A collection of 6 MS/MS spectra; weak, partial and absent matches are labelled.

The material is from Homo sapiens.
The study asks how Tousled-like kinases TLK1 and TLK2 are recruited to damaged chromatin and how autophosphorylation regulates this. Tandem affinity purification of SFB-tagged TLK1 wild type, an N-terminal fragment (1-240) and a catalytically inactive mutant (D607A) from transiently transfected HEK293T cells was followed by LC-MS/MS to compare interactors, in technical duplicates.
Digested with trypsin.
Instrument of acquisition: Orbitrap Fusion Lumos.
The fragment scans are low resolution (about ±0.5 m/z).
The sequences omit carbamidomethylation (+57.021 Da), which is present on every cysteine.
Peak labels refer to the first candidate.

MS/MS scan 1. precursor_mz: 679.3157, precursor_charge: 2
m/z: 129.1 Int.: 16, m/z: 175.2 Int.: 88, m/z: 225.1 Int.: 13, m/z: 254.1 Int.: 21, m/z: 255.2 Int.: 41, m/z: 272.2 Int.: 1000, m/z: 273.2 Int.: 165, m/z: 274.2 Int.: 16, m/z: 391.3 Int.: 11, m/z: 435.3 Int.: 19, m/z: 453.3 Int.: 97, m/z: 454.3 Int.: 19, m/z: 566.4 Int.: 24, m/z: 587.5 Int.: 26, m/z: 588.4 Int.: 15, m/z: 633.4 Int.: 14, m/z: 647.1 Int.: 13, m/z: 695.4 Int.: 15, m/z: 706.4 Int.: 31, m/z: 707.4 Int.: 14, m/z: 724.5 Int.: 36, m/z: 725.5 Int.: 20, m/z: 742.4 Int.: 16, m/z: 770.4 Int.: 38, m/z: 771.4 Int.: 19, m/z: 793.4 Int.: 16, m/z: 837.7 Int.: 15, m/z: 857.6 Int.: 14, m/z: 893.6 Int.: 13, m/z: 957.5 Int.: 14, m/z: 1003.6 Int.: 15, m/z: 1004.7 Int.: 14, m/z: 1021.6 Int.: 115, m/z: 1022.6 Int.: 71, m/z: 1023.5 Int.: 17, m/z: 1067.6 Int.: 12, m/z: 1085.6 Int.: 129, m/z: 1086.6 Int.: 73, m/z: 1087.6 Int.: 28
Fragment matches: y1 +R at 175.2; y2 +P at 272.2; y5 +SLD at 587.5; y6 +H at 724.5; y2-H2O at 254.1; y2-NH3 at 255.2; y6-H2O at 706.4; y6 13C at 725.5
Match: MMEELHSLDPR [0.99]

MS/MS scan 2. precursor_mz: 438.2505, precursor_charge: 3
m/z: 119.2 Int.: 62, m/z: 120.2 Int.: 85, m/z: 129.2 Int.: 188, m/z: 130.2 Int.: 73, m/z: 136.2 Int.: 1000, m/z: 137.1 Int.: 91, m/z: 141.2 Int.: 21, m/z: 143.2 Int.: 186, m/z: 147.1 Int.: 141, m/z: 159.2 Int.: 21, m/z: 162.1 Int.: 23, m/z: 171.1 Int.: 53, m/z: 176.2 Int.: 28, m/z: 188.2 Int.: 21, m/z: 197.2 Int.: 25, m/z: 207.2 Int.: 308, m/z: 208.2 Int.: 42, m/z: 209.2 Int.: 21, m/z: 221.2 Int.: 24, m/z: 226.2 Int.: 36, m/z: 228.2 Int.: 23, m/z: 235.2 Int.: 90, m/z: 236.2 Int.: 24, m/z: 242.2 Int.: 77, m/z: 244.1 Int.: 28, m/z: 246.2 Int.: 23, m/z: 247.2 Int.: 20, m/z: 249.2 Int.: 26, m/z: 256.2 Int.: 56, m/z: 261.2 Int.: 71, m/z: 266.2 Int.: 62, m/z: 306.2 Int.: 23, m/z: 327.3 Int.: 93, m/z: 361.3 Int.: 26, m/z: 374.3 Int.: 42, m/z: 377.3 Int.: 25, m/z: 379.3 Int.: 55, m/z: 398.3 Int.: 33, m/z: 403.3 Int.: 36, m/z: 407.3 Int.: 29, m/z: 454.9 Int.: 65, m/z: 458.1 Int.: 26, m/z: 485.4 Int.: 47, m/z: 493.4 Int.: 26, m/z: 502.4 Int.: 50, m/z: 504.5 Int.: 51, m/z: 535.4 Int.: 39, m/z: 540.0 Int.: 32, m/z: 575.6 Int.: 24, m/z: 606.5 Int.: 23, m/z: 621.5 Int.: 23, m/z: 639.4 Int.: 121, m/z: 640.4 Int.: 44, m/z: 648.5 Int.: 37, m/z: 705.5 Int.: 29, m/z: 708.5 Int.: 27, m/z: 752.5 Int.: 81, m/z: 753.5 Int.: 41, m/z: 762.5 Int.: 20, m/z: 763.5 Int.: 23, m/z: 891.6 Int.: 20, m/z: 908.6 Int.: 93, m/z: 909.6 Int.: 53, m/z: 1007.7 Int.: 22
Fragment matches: y1 +K at 147.1; y2 +P at 244.1; y9 at 1007.7; y9++ at 504.5; y10++ +A at 540.0; b2 +SF at 235.2; b3 +A at 306.2; b7++ at 374.3; b10++ +PKP at 535.4; y1-H2O at 129.2; a2 at 207.2; imm(F) at 120.2
Match: SFADRGLPKPPK [0.98]

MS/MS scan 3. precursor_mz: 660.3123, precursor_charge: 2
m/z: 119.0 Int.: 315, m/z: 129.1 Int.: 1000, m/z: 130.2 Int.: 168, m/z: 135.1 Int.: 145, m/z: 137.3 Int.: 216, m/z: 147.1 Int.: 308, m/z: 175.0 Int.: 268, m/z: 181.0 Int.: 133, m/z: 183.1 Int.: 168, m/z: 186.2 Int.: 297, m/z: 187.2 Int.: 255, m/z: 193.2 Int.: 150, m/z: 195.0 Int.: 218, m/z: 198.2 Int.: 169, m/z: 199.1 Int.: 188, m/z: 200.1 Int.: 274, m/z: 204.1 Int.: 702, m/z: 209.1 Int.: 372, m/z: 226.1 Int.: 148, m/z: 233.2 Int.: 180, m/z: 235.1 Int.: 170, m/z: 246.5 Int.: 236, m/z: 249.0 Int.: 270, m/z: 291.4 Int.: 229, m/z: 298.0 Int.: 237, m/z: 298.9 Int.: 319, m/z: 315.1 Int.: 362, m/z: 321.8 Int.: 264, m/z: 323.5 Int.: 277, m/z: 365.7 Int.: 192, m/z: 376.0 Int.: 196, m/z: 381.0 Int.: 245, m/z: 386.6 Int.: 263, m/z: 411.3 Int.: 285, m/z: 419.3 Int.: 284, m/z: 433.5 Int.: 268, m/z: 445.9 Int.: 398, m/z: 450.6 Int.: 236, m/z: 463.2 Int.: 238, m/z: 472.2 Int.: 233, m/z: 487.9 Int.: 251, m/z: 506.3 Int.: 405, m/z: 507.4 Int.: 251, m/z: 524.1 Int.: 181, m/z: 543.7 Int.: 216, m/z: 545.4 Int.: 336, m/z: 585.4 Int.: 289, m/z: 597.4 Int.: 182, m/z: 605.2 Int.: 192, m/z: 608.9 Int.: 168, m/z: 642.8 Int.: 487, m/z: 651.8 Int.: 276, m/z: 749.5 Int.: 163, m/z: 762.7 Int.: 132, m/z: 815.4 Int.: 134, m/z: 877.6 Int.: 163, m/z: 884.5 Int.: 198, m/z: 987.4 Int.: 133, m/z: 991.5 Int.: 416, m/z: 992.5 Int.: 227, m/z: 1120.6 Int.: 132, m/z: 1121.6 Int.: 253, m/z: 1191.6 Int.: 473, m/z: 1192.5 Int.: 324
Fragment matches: y1 +K at 147.1; y2 +G at 204.1; y4 +SQ at 419.3; y5 +S at 506.3; y7 +NE at 749.5; y9 +NQ at 991.5; y10 +E at 1120.6; y11 +A at 1191.6; b2 +KA at 200.1; y1-H2O at 129.1; y2-H2O at 186.2; b2-NH3 at 183.1; y9 13C at 992.5; y11 13C at 1192.5
Match: KAENQNESSQGK [0.99]

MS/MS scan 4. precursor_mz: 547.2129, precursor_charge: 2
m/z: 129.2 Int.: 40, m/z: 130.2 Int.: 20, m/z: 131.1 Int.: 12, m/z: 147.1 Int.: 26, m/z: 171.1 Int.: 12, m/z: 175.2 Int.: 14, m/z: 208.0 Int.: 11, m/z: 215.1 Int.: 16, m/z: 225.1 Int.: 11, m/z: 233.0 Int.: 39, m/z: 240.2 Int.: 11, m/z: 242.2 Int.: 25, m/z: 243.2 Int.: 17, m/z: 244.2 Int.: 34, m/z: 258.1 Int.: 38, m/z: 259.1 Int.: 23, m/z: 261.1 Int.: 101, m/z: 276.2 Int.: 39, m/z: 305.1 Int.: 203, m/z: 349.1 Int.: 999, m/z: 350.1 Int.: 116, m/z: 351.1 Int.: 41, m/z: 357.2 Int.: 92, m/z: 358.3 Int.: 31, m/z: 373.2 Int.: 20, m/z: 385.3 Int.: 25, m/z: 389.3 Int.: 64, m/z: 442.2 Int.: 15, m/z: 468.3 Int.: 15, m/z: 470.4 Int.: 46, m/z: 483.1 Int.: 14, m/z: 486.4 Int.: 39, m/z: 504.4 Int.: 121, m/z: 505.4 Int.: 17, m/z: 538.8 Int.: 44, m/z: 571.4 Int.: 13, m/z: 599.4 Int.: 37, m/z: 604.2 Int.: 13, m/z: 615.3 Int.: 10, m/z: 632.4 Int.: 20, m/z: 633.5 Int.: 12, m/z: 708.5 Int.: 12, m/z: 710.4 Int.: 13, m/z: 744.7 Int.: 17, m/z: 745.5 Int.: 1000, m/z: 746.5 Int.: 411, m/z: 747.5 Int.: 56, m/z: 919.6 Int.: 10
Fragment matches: y5 at 745.5; y5++ at 373.2; b3 +QGY at 349.1; b3 13C at 350.1; y5 13C at 746.5
Match: QGYCSYCR [0.55]

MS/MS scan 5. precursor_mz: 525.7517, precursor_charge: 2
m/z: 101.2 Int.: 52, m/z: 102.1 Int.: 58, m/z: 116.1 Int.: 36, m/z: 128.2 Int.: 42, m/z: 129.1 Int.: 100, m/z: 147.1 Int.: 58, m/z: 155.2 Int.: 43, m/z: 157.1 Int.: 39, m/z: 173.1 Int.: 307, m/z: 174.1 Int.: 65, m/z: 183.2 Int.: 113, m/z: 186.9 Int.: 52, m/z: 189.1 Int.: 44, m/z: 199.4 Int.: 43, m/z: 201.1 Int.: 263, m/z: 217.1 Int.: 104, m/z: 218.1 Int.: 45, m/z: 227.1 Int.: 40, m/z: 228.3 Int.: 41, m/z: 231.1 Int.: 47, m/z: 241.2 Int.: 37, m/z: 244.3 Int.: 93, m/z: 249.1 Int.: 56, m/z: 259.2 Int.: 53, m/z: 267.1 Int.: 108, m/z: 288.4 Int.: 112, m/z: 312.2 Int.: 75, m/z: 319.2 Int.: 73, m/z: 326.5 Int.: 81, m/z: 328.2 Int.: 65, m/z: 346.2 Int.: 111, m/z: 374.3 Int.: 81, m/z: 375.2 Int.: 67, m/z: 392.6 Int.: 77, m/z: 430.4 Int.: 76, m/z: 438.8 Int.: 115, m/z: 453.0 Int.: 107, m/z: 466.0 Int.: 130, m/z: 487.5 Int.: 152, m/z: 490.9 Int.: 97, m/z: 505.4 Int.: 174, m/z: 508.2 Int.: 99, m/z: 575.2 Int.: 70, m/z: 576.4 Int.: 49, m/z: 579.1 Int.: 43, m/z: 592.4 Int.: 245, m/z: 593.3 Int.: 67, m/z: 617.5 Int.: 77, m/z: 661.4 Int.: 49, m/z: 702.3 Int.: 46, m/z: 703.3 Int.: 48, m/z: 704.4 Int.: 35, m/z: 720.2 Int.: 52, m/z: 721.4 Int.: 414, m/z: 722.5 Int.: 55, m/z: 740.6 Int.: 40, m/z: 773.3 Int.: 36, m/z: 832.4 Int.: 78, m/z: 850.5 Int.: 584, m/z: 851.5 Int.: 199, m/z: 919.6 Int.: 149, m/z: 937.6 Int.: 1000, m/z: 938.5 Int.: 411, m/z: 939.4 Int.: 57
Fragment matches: y1 +K at 147.1; y3 +TA at 319.2; y5 +GE at 505.4; y6 +S at 592.4; y7 +E at 721.4; y8 +E at 850.5; y9 +S at 937.6; b2 +IS at 201.1; y4-H2O at 430.4; y5-H2O++ at 244.3; y7-H2O at 703.3; y8-H2O at 832.4; b2-H2O at 183.2; b3-H2O at 312.2; a2 at 173.1; y6 13C at 593.3; y7 13C at 722.5; y8 13C at 851.5; y9 13C at 938.5
Match: ISEESGETAK [0.99]

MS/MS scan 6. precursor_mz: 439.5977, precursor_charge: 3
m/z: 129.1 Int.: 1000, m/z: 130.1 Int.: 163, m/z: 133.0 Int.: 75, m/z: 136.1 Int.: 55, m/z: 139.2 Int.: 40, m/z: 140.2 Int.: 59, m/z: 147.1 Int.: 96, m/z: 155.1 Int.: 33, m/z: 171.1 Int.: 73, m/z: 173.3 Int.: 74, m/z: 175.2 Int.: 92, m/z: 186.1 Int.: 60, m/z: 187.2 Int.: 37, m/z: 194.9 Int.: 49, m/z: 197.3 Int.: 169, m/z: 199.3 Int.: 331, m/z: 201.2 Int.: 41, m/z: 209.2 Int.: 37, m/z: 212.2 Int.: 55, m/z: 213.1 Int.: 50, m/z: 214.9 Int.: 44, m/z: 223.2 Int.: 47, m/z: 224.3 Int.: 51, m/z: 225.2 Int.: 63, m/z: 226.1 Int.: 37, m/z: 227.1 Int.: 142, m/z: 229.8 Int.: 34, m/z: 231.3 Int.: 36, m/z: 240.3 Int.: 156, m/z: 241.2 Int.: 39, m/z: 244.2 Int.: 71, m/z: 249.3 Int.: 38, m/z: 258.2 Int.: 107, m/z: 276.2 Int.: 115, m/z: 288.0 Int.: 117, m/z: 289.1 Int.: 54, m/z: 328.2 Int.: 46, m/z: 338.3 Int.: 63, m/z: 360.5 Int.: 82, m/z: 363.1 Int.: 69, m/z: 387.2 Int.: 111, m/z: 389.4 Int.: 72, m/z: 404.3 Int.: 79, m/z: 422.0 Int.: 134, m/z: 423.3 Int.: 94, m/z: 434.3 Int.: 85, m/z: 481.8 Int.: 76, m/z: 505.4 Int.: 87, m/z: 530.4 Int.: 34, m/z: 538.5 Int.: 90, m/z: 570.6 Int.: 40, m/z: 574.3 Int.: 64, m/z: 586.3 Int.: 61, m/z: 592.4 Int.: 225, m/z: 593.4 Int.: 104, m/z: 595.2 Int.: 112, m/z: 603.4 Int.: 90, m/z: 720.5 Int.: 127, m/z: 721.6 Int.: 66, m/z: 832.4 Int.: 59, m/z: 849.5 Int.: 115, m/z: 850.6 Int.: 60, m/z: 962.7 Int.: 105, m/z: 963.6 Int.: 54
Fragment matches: y1 +K at 147.1; y2 +E at 276.2; y3 +Q at 404.3; y4 +T at 505.4; y5 +S at 592.4; y6 +K at 720.5; y7 +E at 849.5; y8 +I at 962.7; y8++ at 481.8; y9++ +L at 538.5; y10++ +L at 595.2; y1-H2O at 129.1; y2-H2O at 258.2; y3-NH3 at 387.2; y5-H2O at 574.3; b2-H2O at 224.3; y5 13C at 593.4; y6 13C at 721.6; y7 13C at 850.6; y8 13C at 963.6
Match: KLLIEKSTQEK [0.99]